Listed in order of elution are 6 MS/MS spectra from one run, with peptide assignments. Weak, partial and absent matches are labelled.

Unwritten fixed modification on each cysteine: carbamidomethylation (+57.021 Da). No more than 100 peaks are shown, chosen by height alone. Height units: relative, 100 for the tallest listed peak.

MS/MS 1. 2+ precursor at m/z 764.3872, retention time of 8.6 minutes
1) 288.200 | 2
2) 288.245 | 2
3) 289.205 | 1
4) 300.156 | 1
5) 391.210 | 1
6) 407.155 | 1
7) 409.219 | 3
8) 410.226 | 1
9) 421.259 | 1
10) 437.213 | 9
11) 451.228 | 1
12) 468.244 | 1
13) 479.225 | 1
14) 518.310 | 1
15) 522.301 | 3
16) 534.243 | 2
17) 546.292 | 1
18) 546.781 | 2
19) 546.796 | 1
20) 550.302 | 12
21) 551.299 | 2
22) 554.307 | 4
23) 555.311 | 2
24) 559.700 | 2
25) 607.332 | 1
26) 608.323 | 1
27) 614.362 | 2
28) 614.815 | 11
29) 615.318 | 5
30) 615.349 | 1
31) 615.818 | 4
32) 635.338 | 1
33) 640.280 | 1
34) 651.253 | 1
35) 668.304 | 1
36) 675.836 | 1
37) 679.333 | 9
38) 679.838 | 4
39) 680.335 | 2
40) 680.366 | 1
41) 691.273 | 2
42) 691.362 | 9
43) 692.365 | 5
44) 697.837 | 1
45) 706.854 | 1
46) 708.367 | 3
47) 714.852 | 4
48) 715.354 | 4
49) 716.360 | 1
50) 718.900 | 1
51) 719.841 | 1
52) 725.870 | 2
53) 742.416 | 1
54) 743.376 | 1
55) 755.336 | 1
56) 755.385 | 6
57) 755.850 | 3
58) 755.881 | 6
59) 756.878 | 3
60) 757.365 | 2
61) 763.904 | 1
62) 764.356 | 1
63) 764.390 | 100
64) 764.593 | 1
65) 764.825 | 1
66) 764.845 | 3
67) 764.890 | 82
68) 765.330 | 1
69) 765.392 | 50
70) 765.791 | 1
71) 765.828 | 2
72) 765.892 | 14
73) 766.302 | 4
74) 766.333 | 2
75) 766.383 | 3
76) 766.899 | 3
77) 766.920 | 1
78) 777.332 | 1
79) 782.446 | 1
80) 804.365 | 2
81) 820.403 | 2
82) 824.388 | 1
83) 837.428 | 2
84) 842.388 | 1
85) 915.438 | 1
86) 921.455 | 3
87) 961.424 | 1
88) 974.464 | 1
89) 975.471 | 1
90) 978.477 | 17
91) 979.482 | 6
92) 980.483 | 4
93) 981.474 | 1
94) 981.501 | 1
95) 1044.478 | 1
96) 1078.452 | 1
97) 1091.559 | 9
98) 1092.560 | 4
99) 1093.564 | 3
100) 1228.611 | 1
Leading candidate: no peptide assigned

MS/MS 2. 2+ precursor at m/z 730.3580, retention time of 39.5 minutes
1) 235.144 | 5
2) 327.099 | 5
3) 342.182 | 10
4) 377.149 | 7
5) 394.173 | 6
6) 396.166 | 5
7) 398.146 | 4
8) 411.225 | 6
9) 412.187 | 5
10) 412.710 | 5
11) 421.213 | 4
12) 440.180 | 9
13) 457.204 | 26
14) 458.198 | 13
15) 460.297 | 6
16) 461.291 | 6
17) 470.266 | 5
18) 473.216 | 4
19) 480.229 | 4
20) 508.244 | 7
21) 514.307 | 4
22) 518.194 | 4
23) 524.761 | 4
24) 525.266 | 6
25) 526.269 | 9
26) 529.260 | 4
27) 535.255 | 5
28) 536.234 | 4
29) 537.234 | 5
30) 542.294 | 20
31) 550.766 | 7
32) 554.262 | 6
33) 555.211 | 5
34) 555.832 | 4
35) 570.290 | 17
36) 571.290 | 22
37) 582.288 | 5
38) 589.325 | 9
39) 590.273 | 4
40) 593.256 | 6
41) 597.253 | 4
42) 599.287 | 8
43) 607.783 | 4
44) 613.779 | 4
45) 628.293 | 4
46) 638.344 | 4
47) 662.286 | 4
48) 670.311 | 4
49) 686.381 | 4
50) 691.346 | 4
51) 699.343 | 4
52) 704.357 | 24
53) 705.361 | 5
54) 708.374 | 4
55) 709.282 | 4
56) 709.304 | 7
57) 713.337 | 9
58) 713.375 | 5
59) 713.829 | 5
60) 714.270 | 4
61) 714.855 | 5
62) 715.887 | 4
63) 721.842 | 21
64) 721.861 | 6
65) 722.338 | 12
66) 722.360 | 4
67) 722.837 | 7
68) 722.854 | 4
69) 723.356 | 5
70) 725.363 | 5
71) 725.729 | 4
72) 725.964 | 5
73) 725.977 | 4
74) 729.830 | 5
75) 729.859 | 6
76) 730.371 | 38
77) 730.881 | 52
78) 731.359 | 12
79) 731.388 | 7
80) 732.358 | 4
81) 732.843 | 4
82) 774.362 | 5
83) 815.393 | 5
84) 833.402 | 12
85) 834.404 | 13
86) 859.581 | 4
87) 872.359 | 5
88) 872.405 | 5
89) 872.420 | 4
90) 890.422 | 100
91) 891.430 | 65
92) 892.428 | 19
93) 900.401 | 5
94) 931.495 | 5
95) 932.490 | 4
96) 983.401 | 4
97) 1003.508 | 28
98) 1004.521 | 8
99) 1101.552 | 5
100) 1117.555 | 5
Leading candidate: [+27.9949]-LSNNLGEDEATLR
Confidence: toss-up
Alternative assignments: LS[+27.9949]NNLGEDEATLR, toss-up
Peak assignments (first sequence):
440.180: b4-NH3
457.204: b4
460.297: y4
542.294: a5
550.766: y10-NH3 2+
570.290: b5
589.325: y5
607.783: y11-NH3 2+
704.357: y6
705.361: y6 isotope
721.842: parent-NH3 2+
722.338: parent-NH3 2+ isotope
722.837: parent-NH3 2+ 2nd isotope
815.393: y7-H2O
833.402: y7
872.405: y8-H2O
890.422: y8
891.430: y8 isotope
892.428: y8 2nd isotope
983.401: b9-NH3
1003.508: y9
1117.555: y10

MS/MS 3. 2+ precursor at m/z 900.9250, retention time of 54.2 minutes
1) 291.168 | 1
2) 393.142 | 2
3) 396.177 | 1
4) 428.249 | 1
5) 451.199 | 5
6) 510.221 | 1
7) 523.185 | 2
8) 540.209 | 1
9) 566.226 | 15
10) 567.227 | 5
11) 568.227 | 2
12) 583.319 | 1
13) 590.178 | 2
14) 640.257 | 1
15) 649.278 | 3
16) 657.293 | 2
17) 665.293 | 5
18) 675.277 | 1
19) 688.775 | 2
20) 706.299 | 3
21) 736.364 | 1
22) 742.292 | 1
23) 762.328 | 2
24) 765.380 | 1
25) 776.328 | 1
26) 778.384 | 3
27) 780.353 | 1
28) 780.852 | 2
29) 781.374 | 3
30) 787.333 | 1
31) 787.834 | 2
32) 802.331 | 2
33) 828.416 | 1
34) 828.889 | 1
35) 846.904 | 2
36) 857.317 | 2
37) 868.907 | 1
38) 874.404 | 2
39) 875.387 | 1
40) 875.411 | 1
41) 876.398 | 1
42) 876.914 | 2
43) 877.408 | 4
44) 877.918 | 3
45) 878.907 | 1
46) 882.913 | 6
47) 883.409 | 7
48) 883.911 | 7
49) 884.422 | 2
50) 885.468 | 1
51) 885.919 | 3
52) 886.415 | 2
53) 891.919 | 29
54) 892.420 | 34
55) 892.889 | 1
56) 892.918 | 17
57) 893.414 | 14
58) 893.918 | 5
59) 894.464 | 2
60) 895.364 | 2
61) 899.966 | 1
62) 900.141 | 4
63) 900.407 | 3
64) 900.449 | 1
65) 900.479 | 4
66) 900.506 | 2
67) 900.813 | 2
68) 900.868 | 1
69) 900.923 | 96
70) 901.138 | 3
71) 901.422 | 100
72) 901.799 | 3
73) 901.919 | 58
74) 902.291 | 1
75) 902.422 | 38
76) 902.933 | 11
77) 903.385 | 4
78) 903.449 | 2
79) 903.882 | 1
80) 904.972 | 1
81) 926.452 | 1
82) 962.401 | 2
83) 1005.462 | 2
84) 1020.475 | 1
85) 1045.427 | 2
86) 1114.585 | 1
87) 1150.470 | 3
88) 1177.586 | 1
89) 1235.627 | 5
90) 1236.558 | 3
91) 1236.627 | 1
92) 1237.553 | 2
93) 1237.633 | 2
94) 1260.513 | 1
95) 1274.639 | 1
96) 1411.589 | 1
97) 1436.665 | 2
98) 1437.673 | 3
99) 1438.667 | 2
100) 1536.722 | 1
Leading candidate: QLVSLSEQNLVDCSGK and an aluminium ion in place of three protons (+23.958 Da), position not fixed by the fragments
Confidence: very likely
Peak assignments:
291.168: y3
428.249: b4
451.199: y4
566.226: y5
567.227: y5 isotope
568.227: y5 2nd isotope
665.293: y6
778.384: y7
780.353: y14 2+
780.852: y14 2+ isotope
781.374: b7
874.404: y8-H2O
875.387: y8-NH3
875.411: y8-H2O isotope
876.398: y8-NH3 isotope
891.919: parent-H2O 2+
892.420: parent-H2O 2+ isotope
892.918: parent-H2O 2+ 2nd isotope
893.414: parent-H2O 2+ 3rd isotope
900.923: parent 2+
901.422: parent 2+ isotope
901.919: parent 2+ 2nd isotope
902.422: parent 2+ 3rd isotope
1005.462: b9-H2O
1020.475: y9
1235.627: b11
1236.627: b11 isotope
1237.633: b11 2nd isotope
1260.513: y11

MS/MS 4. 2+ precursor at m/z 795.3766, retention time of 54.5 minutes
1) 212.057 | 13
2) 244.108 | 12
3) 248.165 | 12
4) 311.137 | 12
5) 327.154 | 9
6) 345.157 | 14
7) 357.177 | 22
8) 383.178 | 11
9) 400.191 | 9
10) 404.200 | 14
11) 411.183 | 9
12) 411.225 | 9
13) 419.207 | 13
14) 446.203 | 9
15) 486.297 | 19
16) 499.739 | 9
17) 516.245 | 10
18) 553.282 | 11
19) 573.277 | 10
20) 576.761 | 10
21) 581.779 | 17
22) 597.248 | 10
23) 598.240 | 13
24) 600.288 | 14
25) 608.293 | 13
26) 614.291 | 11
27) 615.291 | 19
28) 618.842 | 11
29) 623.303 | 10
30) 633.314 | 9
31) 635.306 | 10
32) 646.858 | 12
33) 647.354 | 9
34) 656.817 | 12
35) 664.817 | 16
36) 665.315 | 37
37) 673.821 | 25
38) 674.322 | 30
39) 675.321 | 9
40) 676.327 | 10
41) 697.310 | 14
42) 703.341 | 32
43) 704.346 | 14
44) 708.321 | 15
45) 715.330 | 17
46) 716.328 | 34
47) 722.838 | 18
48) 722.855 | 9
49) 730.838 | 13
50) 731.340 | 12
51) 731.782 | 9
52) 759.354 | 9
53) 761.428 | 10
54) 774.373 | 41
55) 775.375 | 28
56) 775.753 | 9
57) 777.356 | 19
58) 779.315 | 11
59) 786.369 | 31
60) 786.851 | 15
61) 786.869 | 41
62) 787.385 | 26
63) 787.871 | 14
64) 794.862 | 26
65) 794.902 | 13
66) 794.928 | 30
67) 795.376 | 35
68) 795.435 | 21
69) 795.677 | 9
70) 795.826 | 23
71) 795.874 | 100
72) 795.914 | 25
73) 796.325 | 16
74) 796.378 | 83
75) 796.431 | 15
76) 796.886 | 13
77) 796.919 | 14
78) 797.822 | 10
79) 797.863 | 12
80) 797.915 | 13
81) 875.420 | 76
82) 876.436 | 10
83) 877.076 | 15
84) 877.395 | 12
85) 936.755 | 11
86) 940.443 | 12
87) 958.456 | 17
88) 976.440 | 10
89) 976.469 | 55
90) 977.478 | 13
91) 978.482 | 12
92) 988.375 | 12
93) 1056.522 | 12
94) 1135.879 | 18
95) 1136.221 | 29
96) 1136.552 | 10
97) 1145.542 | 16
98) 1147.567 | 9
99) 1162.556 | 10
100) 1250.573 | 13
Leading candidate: not identified

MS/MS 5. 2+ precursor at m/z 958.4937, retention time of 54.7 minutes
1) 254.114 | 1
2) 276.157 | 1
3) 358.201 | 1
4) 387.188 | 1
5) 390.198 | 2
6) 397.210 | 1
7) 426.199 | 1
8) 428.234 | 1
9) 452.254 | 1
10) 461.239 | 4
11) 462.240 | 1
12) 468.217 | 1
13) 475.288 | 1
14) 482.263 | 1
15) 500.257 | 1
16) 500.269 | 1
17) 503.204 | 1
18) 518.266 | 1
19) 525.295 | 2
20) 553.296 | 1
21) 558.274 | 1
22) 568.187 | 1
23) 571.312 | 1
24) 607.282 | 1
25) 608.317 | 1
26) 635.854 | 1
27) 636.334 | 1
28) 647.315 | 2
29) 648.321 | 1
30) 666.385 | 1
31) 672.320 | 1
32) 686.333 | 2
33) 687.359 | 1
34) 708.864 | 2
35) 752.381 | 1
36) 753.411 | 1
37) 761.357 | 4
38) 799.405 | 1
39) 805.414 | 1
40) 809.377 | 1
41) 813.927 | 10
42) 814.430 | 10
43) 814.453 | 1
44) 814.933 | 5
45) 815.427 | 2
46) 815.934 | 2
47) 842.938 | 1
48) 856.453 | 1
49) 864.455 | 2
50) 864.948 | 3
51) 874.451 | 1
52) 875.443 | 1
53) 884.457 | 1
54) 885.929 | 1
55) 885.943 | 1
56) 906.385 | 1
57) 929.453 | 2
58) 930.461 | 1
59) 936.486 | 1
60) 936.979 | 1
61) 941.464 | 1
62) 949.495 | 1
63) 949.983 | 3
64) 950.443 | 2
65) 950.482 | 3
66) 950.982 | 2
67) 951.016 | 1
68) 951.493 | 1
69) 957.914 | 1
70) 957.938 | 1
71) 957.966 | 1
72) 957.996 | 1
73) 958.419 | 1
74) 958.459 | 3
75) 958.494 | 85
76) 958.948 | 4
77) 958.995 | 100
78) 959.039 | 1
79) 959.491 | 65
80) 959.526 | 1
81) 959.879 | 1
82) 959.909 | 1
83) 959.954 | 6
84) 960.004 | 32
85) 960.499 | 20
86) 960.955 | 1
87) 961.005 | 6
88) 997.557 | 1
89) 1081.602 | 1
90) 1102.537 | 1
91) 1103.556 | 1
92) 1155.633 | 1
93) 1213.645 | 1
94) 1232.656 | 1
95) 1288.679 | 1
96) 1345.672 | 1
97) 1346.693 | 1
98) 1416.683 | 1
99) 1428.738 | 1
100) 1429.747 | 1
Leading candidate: STTPIADKDIINWANQ[+0.9840]K
Confidence: near certain
Peak assignments:
276.157: y2
387.188: b4
390.198: y3
397.210: int. PIAD
461.239: y4
462.240: y4 isotope
482.263: b5-H2O
500.269: b5
553.296: b6-H2O
571.312: b6
647.315: y5
648.321: y5 isotope
686.333: b7
708.864: y12 2+
761.357: y6
805.414: y14-NH3 2+
813.927: y14 2+
814.430: y14 2+ isotope
814.933: y14 2+ 2nd isotope
864.455: y15 2+
874.451: y7
929.453: b9
930.461: b9 isotope
949.495: parent-H2O 2+
949.983: parent-NH3 2+
950.482: parent-NH3 2+ isotope
950.982: parent-NH3 2+ 2nd isotope
958.494: parent 2+
958.995: parent 2+ isotope
959.491: parent 2+ 2nd isotope
1102.537: y9
1155.633: b11
1213.645: y10-NH3
1345.672: y11

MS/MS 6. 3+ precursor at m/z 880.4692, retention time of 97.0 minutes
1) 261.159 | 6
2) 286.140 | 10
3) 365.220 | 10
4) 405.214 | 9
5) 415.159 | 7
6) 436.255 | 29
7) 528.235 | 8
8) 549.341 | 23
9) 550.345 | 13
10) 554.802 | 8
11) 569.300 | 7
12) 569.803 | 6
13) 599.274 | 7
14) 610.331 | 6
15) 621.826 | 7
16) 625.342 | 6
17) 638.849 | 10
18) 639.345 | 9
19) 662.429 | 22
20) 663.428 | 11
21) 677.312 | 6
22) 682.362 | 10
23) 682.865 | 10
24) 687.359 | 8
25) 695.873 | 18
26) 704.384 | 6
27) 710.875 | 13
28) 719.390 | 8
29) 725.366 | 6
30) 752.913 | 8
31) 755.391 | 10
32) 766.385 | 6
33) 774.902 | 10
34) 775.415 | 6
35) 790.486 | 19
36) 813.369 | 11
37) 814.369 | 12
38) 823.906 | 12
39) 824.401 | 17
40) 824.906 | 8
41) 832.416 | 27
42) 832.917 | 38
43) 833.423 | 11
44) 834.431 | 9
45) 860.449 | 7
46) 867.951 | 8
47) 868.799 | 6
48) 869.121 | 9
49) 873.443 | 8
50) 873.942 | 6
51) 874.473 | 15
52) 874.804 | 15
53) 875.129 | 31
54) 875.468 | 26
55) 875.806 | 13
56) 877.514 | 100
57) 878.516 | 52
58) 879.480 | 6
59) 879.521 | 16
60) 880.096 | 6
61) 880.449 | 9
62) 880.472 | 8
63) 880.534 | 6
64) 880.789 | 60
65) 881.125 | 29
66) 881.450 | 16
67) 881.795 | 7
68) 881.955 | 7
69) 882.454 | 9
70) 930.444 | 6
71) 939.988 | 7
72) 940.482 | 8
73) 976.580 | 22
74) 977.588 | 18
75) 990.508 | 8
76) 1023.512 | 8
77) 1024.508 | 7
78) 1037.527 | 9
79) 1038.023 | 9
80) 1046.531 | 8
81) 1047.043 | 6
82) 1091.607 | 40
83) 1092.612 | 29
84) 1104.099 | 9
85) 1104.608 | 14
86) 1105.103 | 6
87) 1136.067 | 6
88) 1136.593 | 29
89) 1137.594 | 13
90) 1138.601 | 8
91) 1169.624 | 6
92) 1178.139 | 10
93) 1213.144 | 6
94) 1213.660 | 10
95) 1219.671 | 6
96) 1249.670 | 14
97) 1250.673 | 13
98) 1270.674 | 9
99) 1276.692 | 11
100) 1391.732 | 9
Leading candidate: unknown

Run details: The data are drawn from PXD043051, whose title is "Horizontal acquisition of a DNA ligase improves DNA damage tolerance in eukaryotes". In terms of species, the sample is from Adineta vaga. Recorded for this sample: material: whole animal soluble protein extract. Proteolysis: trypsin. The instrument was timsTOF Pro.